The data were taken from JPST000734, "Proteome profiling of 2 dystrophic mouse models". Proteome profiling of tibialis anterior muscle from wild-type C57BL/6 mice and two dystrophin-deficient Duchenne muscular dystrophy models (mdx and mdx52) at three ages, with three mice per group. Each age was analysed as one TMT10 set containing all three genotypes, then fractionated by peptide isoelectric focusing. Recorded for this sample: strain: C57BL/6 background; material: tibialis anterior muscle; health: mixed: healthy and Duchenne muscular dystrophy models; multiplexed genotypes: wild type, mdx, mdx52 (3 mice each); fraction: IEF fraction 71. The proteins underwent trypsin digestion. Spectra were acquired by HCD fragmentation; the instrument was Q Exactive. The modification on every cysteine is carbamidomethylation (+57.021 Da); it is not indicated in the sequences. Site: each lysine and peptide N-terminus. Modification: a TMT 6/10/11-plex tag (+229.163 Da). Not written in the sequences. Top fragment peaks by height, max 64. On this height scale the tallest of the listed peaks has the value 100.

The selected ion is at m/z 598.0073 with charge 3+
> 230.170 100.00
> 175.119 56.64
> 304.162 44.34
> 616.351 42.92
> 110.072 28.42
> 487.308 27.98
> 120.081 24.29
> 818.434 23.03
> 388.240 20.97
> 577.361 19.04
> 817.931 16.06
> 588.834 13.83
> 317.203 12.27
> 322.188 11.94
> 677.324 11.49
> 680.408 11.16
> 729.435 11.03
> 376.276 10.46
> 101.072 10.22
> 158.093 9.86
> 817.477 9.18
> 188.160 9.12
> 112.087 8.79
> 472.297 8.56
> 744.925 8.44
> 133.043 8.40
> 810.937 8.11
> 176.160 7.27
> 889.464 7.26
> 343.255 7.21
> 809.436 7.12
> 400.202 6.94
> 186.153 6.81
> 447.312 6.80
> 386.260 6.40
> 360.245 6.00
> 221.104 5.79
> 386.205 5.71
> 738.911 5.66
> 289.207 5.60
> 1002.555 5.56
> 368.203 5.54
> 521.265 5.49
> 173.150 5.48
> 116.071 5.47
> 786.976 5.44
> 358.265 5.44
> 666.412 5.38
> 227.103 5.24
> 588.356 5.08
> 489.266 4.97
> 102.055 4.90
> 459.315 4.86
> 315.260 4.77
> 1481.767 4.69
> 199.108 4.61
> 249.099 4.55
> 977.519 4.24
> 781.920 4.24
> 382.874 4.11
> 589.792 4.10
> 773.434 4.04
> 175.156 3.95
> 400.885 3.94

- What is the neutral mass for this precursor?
  M = (m/z − 1.00728) × 3 = 1791.000 Da.

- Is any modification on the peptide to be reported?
  No modification to report.

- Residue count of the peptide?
  Length: 11 residues.

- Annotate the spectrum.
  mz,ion
175.12,y1+
304.16,y2+
588.83,y7++
317.20,b1+
388.24,b2+
487.31,b3+
616.35,b4+
729.44,b5+
889.46,b6+
1002.56,b7+
680.41,b8++
744.93,b9++
158.09,y1-NH3+
773.43,y4-NH3+
289.21,a1+
360.25,a2+
459.32,a3+
588.36,a4+
102.06,imm(E)
112.09,imm(R-NH3)
133.04,imm(C(cam))
230.17,cleaved tag

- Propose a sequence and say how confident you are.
  SAVELCLKEER - firm, 99%

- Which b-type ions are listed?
  b1, b2, b3, b4, b5, b6, b7, b8 and b9.

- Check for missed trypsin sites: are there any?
  Cleavage did not occur after K8; the total is 1.

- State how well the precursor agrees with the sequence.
  The mass error is +1.9 ppm, as the calculated m/z is 598.0061.

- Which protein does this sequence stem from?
  Protein transport protein Sec31B (Sec31b, Q3TZ89), residues 563 to 573.